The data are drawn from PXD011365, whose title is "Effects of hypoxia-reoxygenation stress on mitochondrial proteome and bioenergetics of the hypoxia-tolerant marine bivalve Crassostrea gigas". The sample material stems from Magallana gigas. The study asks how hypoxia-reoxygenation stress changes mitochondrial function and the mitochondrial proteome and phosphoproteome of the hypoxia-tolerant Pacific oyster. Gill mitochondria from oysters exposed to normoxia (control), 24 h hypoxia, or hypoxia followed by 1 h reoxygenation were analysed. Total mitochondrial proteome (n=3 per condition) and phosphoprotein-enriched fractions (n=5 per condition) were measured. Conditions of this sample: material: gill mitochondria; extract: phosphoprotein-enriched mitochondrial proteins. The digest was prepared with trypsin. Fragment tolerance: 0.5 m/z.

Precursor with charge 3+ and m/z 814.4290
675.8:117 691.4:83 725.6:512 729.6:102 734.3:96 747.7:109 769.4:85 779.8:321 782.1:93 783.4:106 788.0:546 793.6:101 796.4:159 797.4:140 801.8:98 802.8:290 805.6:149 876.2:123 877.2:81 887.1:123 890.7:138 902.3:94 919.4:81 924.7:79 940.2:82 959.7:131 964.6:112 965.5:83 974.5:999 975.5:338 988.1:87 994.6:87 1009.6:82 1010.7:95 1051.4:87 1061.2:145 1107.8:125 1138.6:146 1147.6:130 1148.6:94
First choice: LETGLVGVNEGVISVPDAPFGGWK
Reliability: probable
Modifications: none
Molecular formula: C112H173N27O34
Theoretical neutral mass: 2440.2638 Da
Error: +0.6 ppm
Cleavages seen: 6 of 23
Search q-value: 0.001
Assignments:
- y6, 691.4
- b15-18^2, 725.6
- b8, 769.4
- y15^2, 779.8
- b18^2, 876.2
- b19^2, 924.7
- y19^2, 964.6
- y9, 974.5
- y9 iso1, 975.5
- b10-18, 994.6